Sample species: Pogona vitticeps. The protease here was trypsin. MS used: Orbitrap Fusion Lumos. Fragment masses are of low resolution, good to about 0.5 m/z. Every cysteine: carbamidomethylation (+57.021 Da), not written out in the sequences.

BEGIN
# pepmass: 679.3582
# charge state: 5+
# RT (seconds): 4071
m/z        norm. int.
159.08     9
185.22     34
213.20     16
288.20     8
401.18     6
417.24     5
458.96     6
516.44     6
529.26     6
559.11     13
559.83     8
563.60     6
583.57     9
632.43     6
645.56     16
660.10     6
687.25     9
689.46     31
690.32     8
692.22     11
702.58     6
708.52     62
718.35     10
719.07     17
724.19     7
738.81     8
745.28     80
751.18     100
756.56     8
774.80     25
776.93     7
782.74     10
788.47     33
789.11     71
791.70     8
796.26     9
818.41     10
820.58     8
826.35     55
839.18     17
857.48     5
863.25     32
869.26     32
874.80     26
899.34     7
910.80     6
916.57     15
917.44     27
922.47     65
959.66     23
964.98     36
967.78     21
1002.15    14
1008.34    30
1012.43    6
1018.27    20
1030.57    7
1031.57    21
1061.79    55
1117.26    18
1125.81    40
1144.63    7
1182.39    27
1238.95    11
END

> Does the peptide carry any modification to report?
No.

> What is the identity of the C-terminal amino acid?
That is arginine (R).

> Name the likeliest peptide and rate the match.
VLSAEECQLIQSTWAKLGPHLDKVGGEALSR
Certainty: 0.99
Not ruled out: none

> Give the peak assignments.
m/z 159.08: immonium W
m/z 185.22: a2
m/z 213.20: b2
m/z 288.20: y5++
m/z 458.96: y9++
m/z 516.44: y10++
m/z 559.83: y16+++
m/z 583.57: y17+++
m/z 632.43: y6
m/z 645.56: y18+++
m/z 689.46: y7
m/z 690.32: y7 13C
m/z 708.52: y20+++
m/z 718.35: y14++
m/z 774.80: y15++
m/z 788.47: y8
m/z 826.35: y23+++
m/z 839.18: y16++
m/z 869.26: b23+++ or y24+++
m/z 874.80: y17++
m/z 899.34: b8-H2O
m/z 916.57: y9
m/z 917.44: b8
m/z 922.47: y25+++
m/z 967.78: y18++
m/z 1008.34: b18++ or y27+++
m/z 1012.43: b9-H2O
m/z 1018.27: y19++
m/z 1030.57: b9
m/z 1031.57: y10
m/z 1061.79: y20++
m/z 1125.81: y21++
m/z 1144.63: y11
m/z 1182.39: y22++
m/z 1238.95: y23++

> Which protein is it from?
Hemoglobin subunit alpha-D-like (LOC110089112, A0A6J0V5V6), residues 2 to 32.